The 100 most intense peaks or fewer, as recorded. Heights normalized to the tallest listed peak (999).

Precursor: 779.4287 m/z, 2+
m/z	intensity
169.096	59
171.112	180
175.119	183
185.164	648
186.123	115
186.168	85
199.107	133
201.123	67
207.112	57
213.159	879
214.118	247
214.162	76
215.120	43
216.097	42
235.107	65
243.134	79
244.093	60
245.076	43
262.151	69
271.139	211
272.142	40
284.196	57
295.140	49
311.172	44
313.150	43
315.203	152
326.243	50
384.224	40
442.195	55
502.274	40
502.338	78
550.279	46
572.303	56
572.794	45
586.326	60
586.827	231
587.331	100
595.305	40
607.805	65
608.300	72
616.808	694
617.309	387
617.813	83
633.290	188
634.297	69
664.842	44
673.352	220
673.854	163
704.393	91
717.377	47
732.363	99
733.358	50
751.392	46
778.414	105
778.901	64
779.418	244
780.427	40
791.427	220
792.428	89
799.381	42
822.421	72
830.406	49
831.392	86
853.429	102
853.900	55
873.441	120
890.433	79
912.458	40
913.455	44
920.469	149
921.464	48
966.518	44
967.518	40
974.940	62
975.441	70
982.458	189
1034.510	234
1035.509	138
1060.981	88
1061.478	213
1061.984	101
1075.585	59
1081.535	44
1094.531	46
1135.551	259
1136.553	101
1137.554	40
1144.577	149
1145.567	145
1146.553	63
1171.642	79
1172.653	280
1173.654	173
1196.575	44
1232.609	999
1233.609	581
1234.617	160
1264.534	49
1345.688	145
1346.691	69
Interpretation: IVLPTNESSDTLLR
Match confidence: 0.99
Monoisotopic mass: 1556.8410 Da
Mass error: +1.2 ppm
Bonds covered: 9 of 13
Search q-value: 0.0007
Neutral mass: 1556.843 Da
Stretches of unproven order: I1-V2, S9-D10, T11-L13
Fragment matches:
mz,ion
175.12,y1+ +R
502.34,y4+ +TLL
704.39,y6+ +SD
791.43,y7+ +S
920.47,y8+ +E
1034.51,y9+ +N
1135.55,y10+ +T
1232.61,y11+ +P
616.81,y11++
1345.69,y12+ +L
673.35,y12++
213.16,b2+ +IV
326.24,b3+ +L
607.81,y11-H2O++
608.30,y11-NH3++
664.84,y12-NH3++
185.16,a2+
171.11,PT-CO internal
199.11,PT internal
216.10,TN internal
244.09,NE internal
295.14,PTN-H2O internal
313.15,PTN internal
442.20,PTNE internal
186.17,a2+ 13C
214.16,b2+ 13C
617.31,y11++ 13C
617.81,y11++ 13C2
673.85,y12++ 13C
792.43,y7+ 13C
921.46,y8+ 13C
1035.51,y9+ 13C
1136.55,y10+ 13C
1137.55,y10+ 13C2
1233.61,y11+ 13C
1234.62,y11+ 13C2
1346.69,y12+ 13C

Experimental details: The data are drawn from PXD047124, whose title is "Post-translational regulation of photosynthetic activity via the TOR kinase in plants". The sample under study is from Nicotiana benthamiana. The sample: material: leaf; treatment: biotin labelling; time: 2 h; extract: streptavidin enrichment of biotinylated proteins. The enzyme used for digestion was trypsin. MS/MS on Q Exactive, fragmentation by HCD.